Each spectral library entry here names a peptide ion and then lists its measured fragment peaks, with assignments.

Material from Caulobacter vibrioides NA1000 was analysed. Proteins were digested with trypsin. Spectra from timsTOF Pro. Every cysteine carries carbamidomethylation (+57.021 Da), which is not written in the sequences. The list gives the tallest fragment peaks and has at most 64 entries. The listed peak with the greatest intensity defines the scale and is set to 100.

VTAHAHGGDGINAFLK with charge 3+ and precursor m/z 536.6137
mz = 252.140; I = 14
mz = 260.192; I = 9; assignment = y2
mz = 266.138; I = 9
mz = 298.106; I = 10
mz = 299.154; I = 10
mz = 303.175; I = 11
mz = 354.173; I = 11
mz = 355.094; I = 10
mz = 365.152; I = 12
mz = 391.134; I = 14
mz = 408.135; I = 11
mz = 428.666; I = 8
mz = 441.141; I = 9
mz = 446.556; I = 11
mz = 452.700; I = 8
mz = 464.695; I = 18
mz = 470.572; I = 13
mz = 479.219; I = 15
mz = 493.241; I = 11
mz = 493.727; I = 9
mz = 498.276; I = 11
mz = 503.585; I = 12
mz = 507.584; I = 12
mz = 509.244; I = 9
mz = 512.307; I = 15
mz = 516.236; I = 9
mz = 527.693; I = 9
mz = 528.181; I = 10
mz = 529.178; I = 10
mz = 548.787; I = 9
mz = 551.752; I = 18
mz = 557.748; I = 13
mz = 564.797; I = 11; assignment = y11²⁺
mz = 565.296; I = 13; assignment = y11²⁺ iso1
mz = 565.769; I = 31; assignment = b12²⁺
mz = 566.279; I = 26
mz = 568.329; I = 9
mz = 591.582; I = 10
mz = 593.285; I = 9
mz = 600.315; I = 37; assignment = y12²⁺
mz = 601.292; I = 10; assignment = b13²⁺
mz = 601.784; I = 17
mz = 617.312; I = 18; assignment = b6
mz = 674.330; I = 9; assignment = b7
mz = 687.312; I = 10
mz = 687.334; I = 16
mz = 690.321; I = 9
mz = 698.311; I = 9
mz = 702.238; I = 10
mz = 703.289; I = 16
mz = 703.381; I = 11
mz = 717.359; I = 12
mz = 720.341; I = 11
mz = 762.451; I = 22; assignment = y7
mz = 772.245; I = 9
mz = 778.378; I = 9
mz = 788.261; I = 10
mz = 843.437; I = 10
mz = 917.428; I = 9
mz = 1102.494; I = 9
mz = 1128.584; I = 11; assignment = y11
mz = 1407.711; I = 75; assignment = y14
mz = 1508.749; I = 100
mz = 1508.762; I = 83; assignment = y15
Reliability: 0.99

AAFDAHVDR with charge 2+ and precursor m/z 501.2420
mz = 225.125; I = 4
mz = 234.128; I = 4
mz = 243.186; I = 6
mz = 245.081; I = 9
mz = 291.151; I = 5
mz = 299.158; I = 11; assignment = y5²⁺
mz = 299.664; I = 7
mz = 351.219; I = 4
mz = 355.159; I = 6
mz = 356.672; I = 10; assignment = b7²⁺
mz = 379.217; I = 4
mz = 389.220; I = 5; assignment = y3
mz = 421.204; I = 8; assignment = y7-H2O²⁺
mz = 424.144; I = 4
mz = 427.725; I = 8
mz = 431.187; I = 10
mz = 432.155; I = 4
mz = 448.807; I = 6
mz = 453.192; I = 4
mz = 457.214; I = 9; assignment = y8-NH3²⁺
mz = 466.164; I = 6
mz = 470.667; I = 6
mz = 475.668; I = 5
mz = 480.769; I = 6
mz = 483.157; I = 4
mz = 484.209; I = 5
mz = 492.734; I = 7; assignment = precursor-NH3²⁺
mz = 493.233; I = 7; assignment = precursor-NH3²⁺ iso1
mz = 493.701; I = 6
mz = 509.243; I = 7; assignment = y4-NH3
mz = 518.208; I = 6
mz = 526.273; I = 31; assignment = y4
mz = 534.179; I = 3
mz = 538.227; I = 6
mz = 555.228; I = 4
mz = 580.284; I = 6; assignment = y5-NH3
mz = 594.298; I = 4
mz = 597.308; I = 46; assignment = y5
mz = 598.300; I = 3
mz = 613.277; I = 7; assignment = b6
mz = 646.333; I = 5
mz = 652.305; I = 5
mz = 685.296; I = 4
mz = 694.258; I = 4
mz = 695.306; I = 4; assignment = y6-NH3
mz = 697.316; I = 4
mz = 703.312; I = 5
mz = 712.334; I = 55; assignment = b7
mz = 729.385; I = 4
mz = 730.379; I = 9
mz = 731.404; I = 4
mz = 742.331; I = 3
mz = 776.342; I = 4
mz = 792.378; I = 5
mz = 817.491; I = 4
mz = 820.423; I = 4
mz = 841.368; I = 5
mz = 854.264; I = 4
mz = 859.402; I = 100; assignment = y7
mz = 862.411; I = 4
mz = 889.437; I = 4
mz = 913.422; I = 5; assignment = y8-NH3
mz = 930.455; I = 27; assignment = y8
mz = 932.443; I = 4
Reliability: 0.99